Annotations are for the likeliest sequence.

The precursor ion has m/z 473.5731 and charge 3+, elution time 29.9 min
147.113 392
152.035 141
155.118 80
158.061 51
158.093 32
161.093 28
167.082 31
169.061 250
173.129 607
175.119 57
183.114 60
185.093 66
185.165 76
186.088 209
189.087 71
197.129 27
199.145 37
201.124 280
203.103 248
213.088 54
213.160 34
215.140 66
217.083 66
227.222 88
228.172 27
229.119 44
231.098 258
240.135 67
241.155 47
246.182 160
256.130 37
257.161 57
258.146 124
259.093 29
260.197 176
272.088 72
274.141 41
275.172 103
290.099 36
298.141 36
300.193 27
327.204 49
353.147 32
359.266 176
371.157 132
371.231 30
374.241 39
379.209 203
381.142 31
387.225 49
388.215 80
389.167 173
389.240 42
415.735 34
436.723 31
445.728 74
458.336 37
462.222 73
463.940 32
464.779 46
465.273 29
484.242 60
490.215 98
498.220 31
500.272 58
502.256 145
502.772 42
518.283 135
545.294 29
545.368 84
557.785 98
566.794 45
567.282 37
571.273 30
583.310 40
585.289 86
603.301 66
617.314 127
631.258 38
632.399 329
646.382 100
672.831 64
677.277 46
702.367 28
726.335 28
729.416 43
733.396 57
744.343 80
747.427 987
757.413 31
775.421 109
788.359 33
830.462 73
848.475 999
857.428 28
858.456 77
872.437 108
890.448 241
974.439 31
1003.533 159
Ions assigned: 147.113 y1 +K; 260.197 y2 +L; 389.240 y3 +E; 518.283 y4 +E; 646.382 y5 +K; 775.421 y6 +E; 388.215 y6(2+); 890.448 y7 +D; 445.728 y7(2+); 1003.533 y8 +L; 566.794 y9(2+) +E; 617.314 y10(2+) +T; 186.088 b2 +GQ; 371.231 y3-H2O; 500.272 y4-H2O; 757.413 y6-H2O; 379.209 y6-H2O(2+); 872.437 y7-H2O; 436.723 y7-H2O(2+); 557.785 y9-H2O(2+); 672.831 y11-NH3(2+); 169.061 b2-NH3; 158.093 a2
Possible identities:
* GQTELDEKEELK: very strong
Chemical formula: C59H99N15O25
Mass error: +2.7 ppm
Explained intensity: 26%
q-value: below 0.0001
Neutral mass: 1417.697 Da
Probably co-isolated: VTDSSVIVK/2 at m/z 474.27, with 201.124 b2; 246.182 y2; 359.266 y3; 458.336 y4; 490.215 b5; 545.368 y5; 632.399 y6; 702.367 b7; 747.427 y7; 848.475 y8

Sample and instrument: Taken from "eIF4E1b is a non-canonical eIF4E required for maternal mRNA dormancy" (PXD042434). Sample origin: Danio rerio. Proteolysis was carried out with trypsin. For these spectra the fragmentation method was HCD.